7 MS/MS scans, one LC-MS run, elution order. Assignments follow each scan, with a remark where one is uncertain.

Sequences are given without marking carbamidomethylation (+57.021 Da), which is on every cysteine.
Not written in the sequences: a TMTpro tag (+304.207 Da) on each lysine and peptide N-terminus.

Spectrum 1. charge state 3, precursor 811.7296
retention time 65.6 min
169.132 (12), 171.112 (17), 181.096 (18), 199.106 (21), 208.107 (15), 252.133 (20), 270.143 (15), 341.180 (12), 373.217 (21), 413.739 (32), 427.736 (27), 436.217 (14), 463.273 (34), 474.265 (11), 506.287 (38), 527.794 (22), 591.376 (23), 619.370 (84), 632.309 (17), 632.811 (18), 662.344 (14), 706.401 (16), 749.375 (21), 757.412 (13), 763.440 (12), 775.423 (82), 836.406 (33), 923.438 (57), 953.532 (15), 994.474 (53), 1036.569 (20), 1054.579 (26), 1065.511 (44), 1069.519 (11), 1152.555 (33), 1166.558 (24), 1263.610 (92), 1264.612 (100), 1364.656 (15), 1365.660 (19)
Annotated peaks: y13 13C (1264.612); y13 (1263.610); b3 (619.370); b5-98 (775.423); y9 (923.438); y10 (994.474); y11 (1065.511); b2 (506.287); y8 (836.406); b8-18 (1152.555); y12 (1166.558); a3 (591.376); y7 (749.375); y3 (373.217); int. TP (199.106); int. PTA-18 (252.133); y14 13C (1365.660); y13^2 13C (632.811); int. TP-18 (181.096); int. TP-28 (171.112); y13^2 (632.309); b4 (706.401); int. PTA (270.143); y14 (1364.656); y6 (662.344); int. PTAA (341.180); y4 (474.265); b7 (1069.519)
Sequences that fit:
1. SNISS[Phospho]PVTPTAASSSSTTPTR, 98%

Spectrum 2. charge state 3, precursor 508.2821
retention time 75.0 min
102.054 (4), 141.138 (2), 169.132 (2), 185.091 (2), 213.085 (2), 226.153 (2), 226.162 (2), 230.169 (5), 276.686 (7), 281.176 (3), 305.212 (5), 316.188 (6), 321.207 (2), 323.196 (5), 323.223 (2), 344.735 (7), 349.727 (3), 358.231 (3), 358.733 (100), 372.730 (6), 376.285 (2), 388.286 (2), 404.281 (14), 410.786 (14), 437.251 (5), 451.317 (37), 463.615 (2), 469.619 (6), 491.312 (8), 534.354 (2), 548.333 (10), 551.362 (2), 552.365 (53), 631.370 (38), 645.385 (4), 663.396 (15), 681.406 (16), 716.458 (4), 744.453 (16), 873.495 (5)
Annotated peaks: y2 (552.365); b4-98 (631.370); y1 (451.317); b5-98 (744.453); y3 (681.406); y3-18 (663.396); b1 (404.281); b3 (548.333); b2 (491.312); y2^2 (276.686); whole tag (305.212); b6-98 (873.495); Imm-E (102.054); y1^2 (226.162); y2-18 (534.354); a1 (376.285)
Sequences that fit:
1. VSGT[Phospho]LETK, 98%

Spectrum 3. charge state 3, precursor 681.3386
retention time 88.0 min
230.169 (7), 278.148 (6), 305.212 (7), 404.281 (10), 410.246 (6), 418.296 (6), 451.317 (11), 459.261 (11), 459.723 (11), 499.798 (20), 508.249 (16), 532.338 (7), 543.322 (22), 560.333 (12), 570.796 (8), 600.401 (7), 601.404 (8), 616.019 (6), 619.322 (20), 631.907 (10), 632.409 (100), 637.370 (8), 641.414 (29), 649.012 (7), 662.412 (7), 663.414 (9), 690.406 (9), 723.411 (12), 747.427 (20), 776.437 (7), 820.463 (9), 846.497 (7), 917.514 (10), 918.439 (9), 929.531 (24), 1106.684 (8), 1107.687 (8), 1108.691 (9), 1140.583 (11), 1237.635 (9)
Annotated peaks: b7-98 (929.531); y5 (543.322); b5 (747.427); y9^2 (508.249); y7-98 (723.411); y8^2 (459.723); y9-98^2 (459.261); y9-98 (917.514); b1 (404.281); y8-98 (820.463); b4 (690.406); y8 (918.439); a4 (662.412); b2 (532.338); whole tag (305.212); b6 (846.497)
Sequences that fit:
1. VQGTGVT[Phospho]PPPT[Phospho]PLGTR, 98%

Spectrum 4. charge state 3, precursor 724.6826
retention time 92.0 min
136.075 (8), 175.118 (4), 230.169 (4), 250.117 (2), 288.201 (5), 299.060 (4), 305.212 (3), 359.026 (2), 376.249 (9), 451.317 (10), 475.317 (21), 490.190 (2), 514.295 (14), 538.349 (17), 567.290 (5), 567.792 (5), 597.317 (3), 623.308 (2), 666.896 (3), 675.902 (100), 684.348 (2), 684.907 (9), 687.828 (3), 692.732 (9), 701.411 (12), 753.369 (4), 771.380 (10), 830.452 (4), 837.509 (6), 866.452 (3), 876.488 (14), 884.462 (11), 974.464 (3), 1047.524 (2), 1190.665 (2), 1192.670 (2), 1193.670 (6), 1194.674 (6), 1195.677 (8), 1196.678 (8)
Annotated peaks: y2 (538.349); y3 (701.411); b5 (884.462); y1 (451.317); b4 (771.380); Imm-Y (136.075); y4 (830.452); b4-18 (753.369); b5-18 (866.452); whole tag (305.212); b2 (597.317); b3 (684.348); b6 (1047.524)
Sequences that fit:
1. YESSLYS[Phospho]QEYSK, 98%

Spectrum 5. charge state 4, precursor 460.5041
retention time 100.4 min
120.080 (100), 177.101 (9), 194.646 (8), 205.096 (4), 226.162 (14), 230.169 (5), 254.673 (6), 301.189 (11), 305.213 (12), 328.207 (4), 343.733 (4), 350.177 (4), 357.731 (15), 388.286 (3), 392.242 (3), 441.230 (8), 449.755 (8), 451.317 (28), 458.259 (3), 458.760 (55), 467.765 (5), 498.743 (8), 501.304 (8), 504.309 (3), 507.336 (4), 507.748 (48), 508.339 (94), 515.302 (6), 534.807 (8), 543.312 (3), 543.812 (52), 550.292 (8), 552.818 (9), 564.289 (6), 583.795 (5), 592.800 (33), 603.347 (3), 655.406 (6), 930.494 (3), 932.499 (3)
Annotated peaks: Imm-F (120.080); y2 (508.339); b6-98^2 (458.760); b8-98^2 (543.812); b6^2 (507.748); b8^2 (592.800); y1 (451.317); b4-98^2 (357.731); y1^2 (226.162); whole tag (305.213); b3-98^2 (301.189); int. GF-28 (177.101); b6-18^2 (498.743); b5-18^2 (441.230); y2^2 (254.673); b7^2 (564.289); b7-98^2 (515.302); y3 (655.406); b8-18^2 (583.795); b3^2 (350.177); y3^2 (328.207); int. GF (205.096)
Sequences that fit:
1. RAS[Phospho]LSDIGFGK, 98%

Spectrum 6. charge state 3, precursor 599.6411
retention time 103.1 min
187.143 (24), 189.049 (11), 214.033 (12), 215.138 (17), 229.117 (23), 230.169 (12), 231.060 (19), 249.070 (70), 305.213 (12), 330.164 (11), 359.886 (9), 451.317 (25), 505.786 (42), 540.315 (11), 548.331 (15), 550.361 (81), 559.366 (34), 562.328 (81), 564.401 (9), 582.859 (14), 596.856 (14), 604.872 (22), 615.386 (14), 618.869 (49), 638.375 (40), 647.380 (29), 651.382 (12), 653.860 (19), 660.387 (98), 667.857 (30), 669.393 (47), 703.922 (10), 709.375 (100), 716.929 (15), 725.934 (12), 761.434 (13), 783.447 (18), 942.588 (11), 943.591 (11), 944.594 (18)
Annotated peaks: b10-18^2 (709.375); b8-98^2 (562.328); y2 (249.070); b9-98^2 (618.869); b10-98^2 (669.393); b7-98^2 (505.786); b9^2 (667.857); int. LT-28 (187.143); int. LD (229.117); y2-18 (231.060); b12-98^2 (783.447); int. LT (215.138); b3 (615.386); whole tag (305.213); b11-98^2 (725.934); int. TLD (330.164)
Sequences that fit:
1. GPRPQTS[Phospho]LLTLDD, 75%
2. GPRPQT[Phospho]SLLTLDD, 20%
The site of the modification is ambiguous.

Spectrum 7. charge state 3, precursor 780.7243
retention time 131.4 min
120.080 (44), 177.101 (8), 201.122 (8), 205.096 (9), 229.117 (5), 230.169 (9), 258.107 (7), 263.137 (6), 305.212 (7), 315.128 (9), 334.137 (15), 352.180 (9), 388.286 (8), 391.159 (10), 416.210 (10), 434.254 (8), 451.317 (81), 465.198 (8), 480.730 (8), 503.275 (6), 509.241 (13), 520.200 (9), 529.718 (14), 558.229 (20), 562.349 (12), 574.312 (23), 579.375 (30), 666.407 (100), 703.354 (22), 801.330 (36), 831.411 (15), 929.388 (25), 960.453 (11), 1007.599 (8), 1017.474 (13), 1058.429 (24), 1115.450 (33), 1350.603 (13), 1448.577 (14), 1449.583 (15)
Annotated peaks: y3 (666.407); y1 (451.317); Imm-F (120.080); b4 (801.330); b7 (1115.450); y2 (579.375); b5 (929.388); b6 (1058.429); b3-98 (574.312); b4-98 (703.354); b10 13C (1449.583); int. EGF (334.137); b5-98 (831.411); b10 (1448.577); b10-98 (1350.603); b7-98 (1017.474); y2-17 (562.349); b6-98 (960.453); int. GFAD (391.159); int. GF (205.096); int. QEG (315.128); int. GF-28 (177.101); b1 (434.254); int. LS (201.122); y6 (1007.599); whole tag (305.212); int. EQ (258.107); b2-98 (503.275); int. DI (229.117)
Sequences that fit:
1. ES[Phospho]AEQEGFADILSQK, 98%

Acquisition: Phosphoproteomics runs (pSer/pThr/pTyr) of TMT-labelled multiplexed samples, acquired in several TMT batches, each fractionated before LC-MS. TMT-labelled peptides enriched for phosphopeptides (pS/pT/pY), fractionated, analysed by LC-MS with a 180 min gradient. Recorded for this sample: fraction: 6. The protease used was trypsin. Fragmentation was carried out by HCD.